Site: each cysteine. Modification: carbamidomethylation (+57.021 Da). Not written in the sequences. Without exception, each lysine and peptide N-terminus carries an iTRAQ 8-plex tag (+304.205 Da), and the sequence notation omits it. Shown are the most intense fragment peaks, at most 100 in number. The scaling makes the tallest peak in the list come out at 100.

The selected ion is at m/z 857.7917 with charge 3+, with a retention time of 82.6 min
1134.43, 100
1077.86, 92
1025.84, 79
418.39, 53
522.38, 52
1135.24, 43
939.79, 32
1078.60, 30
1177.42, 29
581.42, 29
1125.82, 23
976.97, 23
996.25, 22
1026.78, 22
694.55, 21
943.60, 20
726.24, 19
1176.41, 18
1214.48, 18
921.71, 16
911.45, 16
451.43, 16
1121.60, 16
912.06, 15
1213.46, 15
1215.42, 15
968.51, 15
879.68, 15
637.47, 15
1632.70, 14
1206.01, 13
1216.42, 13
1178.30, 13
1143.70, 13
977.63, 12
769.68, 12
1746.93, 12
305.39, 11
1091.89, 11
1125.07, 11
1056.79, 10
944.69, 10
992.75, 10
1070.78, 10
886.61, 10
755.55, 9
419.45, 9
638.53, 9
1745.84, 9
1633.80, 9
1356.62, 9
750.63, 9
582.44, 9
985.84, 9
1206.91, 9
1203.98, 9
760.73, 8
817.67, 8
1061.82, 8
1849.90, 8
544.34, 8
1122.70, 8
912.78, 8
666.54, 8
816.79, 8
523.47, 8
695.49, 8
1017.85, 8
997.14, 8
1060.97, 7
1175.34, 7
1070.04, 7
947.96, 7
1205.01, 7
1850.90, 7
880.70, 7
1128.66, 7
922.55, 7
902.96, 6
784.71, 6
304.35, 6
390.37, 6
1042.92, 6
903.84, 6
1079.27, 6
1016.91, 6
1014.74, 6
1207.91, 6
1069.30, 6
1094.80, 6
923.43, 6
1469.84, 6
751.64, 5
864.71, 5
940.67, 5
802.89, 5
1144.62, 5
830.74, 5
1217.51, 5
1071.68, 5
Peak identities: none
Best match: no reliable match

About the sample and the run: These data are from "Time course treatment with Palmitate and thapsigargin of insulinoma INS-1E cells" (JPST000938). The specimen is from Rattus rattus. The sample: material: INS-1E insulinoma cells; strain: INS-1E. Proteins were cut into peptides with trypsin. The spectra come from LTQ Orbitrap Velos, and fragmentation was by CID. Fragment tolerance: 0.5 m/z.